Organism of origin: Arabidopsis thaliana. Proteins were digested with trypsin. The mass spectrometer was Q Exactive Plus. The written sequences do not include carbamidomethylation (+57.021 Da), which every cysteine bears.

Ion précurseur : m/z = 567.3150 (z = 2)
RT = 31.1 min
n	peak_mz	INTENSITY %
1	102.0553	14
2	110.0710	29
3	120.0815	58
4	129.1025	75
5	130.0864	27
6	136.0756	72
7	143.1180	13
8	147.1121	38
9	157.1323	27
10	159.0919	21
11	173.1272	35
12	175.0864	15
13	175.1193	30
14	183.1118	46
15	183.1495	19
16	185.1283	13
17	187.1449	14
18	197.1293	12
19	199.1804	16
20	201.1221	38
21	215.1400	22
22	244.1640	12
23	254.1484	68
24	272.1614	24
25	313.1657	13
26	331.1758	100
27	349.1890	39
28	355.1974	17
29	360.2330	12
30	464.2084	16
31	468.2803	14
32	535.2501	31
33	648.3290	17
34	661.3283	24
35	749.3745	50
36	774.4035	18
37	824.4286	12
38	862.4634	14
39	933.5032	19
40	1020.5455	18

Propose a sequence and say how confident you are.
* LSAITIADW[+15.9949]K, probability 90%

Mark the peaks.
129.1025 [y1-H2O], 130.0864 [y1-NH3], 147.1121 [y1], 157.1323 [int AI-CO], 159.0919 [Imm-W], 173.1272 [a2], 183.1118 [b2-H2O], 185.1283 [int AI], 187.1449 [int IT-CO], 197.1293 [int IT-H2O], 201.1221 [b2], 215.1400 [int IT], 244.1640 [a3], 254.1484 [b3-H2O], 272.1614 [b3], 331.1758 [y2-H2O], 349.1890 [y2], 464.2084 [y3], 468.2803 [b5-H2O], 535.2501 [y4], 648.3290 [y5], 749.3745 [y6], 862.4634 [y7], 933.5032 [y8], 1020.5455 [y9]